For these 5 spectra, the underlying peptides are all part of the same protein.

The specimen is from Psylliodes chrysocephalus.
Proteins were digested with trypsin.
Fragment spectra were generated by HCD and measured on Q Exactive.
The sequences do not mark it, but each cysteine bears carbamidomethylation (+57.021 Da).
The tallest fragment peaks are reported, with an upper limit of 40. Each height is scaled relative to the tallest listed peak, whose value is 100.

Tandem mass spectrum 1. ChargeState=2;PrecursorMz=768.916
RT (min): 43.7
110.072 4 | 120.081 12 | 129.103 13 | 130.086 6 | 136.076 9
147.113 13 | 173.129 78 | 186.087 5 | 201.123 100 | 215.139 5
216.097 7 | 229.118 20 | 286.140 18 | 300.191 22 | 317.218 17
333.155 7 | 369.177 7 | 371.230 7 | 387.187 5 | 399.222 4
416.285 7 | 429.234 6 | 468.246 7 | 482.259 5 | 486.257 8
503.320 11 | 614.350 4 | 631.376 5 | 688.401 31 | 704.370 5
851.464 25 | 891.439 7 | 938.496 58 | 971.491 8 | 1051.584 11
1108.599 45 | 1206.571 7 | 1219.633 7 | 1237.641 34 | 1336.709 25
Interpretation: TVVEGLSYGQSVGLK [99%]
Peaks accounted for: 147.113 -> y1, 317.218 -> y3, 416.285 -> y4, 503.320 -> y5, 631.376 -> y6, 688.401 -> y7, 851.464 -> y8, 938.496 -> y9, 1051.584 -> y10, 1108.599 -> y11, 1237.641 -> y12, 1336.709 -> y13, 201.123 -> b2, 300.191 -> b3, 429.234 -> b4, 486.257 -> b5, 129.103 -> y1-H2O, 130.086 -> y1-NH3, 614.350 -> y6-NH3, 1219.633 -> y12-H2O, 468.246 -> b5-H2O, 173.129 -> a2, 186.087 -> internal GQ, 216.097 -> internal QS, 229.118 -> internal VE, 286.140 -> internal VEG, 387.187 -> internal EGLS, 399.222 -> internal VEGL, 136.076 -> Y immonium

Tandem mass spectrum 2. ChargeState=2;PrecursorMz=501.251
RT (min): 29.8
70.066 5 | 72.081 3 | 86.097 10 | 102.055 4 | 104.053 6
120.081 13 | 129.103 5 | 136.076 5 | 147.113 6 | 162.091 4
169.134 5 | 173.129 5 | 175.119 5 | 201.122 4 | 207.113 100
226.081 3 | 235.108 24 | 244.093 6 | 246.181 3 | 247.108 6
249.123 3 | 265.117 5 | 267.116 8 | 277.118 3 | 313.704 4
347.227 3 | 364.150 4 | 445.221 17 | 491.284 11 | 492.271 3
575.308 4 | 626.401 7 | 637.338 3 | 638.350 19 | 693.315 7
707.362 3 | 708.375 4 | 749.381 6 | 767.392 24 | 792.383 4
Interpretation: SFEFGSTVK [99%]
Peaks accounted for: 147.113 -> y1, 246.181 -> y2, 347.227 -> y3, 491.284 -> y5, 638.350 -> y6, 767.392 -> y7, 235.108 -> b2, 364.150 -> b3, 129.103 -> y1-H2O, 749.381 -> y7-H2O, 207.113 -> a2, 173.129 -> internal TV-CO, 201.122 -> internal TV, 249.123 -> internal FE-CO, 277.118 -> internal FE, 72.081 -> V immonium, 102.055 -> E immonium, 120.081 -> F immonium

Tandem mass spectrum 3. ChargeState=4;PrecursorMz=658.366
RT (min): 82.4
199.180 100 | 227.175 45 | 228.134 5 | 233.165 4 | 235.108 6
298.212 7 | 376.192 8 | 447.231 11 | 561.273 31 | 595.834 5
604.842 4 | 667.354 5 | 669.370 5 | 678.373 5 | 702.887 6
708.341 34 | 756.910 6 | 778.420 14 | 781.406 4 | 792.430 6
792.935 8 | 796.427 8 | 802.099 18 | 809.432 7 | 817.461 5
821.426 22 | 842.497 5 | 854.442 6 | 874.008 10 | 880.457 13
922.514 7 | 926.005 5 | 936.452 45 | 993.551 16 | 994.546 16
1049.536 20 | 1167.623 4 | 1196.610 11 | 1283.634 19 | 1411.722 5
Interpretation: LIAPTFHLNVLKSFIDLFNANSR [99%]
Peaks accounted for: 376.192 -> y3, 447.231 -> y4, 561.273 -> y5, 708.341 -> y6, 821.426 -> y7, 936.452 -> y8, 1049.536 -> y9, 1196.610 -> y10, 1283.634 -> y11, 1411.722 -> y12, 926.005 -> y16 2+, 994.546 -> y17 2+, 778.420 -> y20 3+, 802.099 -> y21 3+, 227.175 -> b2, 298.212 -> b3, 199.180 -> a2, 228.134 -> internal LN, 235.108 -> internal SF

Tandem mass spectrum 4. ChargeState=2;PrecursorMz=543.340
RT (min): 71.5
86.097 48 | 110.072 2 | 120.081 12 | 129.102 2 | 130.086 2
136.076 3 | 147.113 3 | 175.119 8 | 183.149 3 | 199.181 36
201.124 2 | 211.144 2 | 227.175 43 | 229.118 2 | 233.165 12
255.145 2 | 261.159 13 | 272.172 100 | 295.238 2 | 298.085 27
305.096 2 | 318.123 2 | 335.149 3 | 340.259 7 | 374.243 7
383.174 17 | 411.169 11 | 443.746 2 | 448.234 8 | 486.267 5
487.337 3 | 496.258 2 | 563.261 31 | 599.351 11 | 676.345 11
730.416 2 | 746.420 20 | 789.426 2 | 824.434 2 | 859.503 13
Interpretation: LLIFLVDPR [99%]
Peaks accounted for: 175.119 -> y1, 272.172 -> y2, 486.267 -> y4, 599.351 -> y5, 746.420 -> y6, 859.503 -> y7, 227.175 -> b2, 340.259 -> b3, 255.145 -> y2-NH3, 199.181 -> a2, 233.165 -> internal IF-CO, 261.159 -> internal IF, 374.243 -> internal LIF, 86.097 -> L/I immonium, 120.081 -> F immonium

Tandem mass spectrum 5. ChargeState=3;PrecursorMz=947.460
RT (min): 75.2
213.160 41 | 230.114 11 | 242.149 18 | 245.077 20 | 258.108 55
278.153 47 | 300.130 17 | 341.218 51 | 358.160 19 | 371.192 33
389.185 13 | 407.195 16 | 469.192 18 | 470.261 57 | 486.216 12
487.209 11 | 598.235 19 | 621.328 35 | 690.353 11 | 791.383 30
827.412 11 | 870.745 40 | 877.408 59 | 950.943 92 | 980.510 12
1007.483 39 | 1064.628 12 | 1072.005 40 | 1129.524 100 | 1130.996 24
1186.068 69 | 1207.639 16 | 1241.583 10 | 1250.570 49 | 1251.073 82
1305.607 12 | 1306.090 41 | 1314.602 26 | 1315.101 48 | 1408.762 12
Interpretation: VIQEIDEIFGDSDRPATFADTLEMK [99%]
Peaks accounted for: 278.153 -> y2, 407.195 -> y3, 621.328 -> y5, 690.353 -> y12 2+, 791.383 -> y14 2+, 877.408 -> y16 2+, 950.943 -> y17 2+, 1007.483 -> y18 2+, 1072.005 -> y19 2+, 1129.524 -> y20 2+, 1186.068 -> y21 2+, 1250.570 -> y22 2+, 1314.602 -> y23 2+, 213.160 -> b2, 341.218 -> b3, 470.261 -> b4, 827.412 -> b7, 389.185 -> y3-H2O, 1305.607 -> y23-H2O 2+, 1306.090 -> y23-NH3 2+, 230.114 -> internal QE-CO, 242.149 -> internal IQ, 245.077 -> internal DE, 258.108 -> internal QE, 358.160 -> internal EID, 371.192 -> internal IQE, 486.216 -> internal QEID, 1251.073 -> y22 2+ 13C, 1315.101 -> y23 2+ 13C

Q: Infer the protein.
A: Cytochrome P450 (PSYICH_LOCUS5171, A0A9P0CLY5).

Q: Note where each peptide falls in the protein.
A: SFEFGSTVK (82-90), LLIFLVDPR (97-105), LIAPTFHLNVLKSFIDLFNANSR (148-170), TVVEGLSYGQSVGLK (302-316), VIQEIDEIFGDSDRPATFADTLEMK (388-412).

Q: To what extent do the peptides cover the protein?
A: Of 561 residues, they cover 81 (14%).